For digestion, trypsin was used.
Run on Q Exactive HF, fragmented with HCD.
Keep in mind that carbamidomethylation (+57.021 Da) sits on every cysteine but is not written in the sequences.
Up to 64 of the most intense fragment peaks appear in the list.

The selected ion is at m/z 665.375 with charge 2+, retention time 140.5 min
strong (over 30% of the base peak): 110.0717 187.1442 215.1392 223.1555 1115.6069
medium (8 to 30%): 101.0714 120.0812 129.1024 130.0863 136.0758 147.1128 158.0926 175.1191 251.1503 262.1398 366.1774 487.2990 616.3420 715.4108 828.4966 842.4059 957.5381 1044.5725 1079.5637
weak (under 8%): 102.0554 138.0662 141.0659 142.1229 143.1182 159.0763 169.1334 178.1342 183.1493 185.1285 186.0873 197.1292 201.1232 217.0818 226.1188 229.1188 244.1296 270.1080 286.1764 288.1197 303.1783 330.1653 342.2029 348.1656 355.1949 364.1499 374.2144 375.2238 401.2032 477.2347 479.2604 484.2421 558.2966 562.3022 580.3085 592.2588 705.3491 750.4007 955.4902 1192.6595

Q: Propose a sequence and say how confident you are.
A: TIASEIVELAQR 0.99

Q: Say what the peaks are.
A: y(1) at 175.12; y(2) at 303.18; y(3) at 374.21; y(4) at 487.30; y(5) at 616.34; y(6) at 715.41; y(7) at 828.50; y(8) at 957.54; y(9) at 1044.57; y(10) at 1115.61; b(2) at 215.14; b(3) at 286.18; y(1)-17 at 158.09; b(2)-18 at 197.13; b(4)-18 at 355.19; b(5)-18 at 484.24; a(2) at 187.14; int. AS-18 at 141.07; int. AS at 159.08; int. IA at 185.13; int. VE-28 at 201.12; int. SE at 217.08; int. VE at 229.12; int. ASE-18 at 270.11; int. ASE at 288.12; int. SEI at 330.17; int. EIV at 342.20; int. IASE at 401.20; imm(Q) at 101.07; imm(E) at 102.06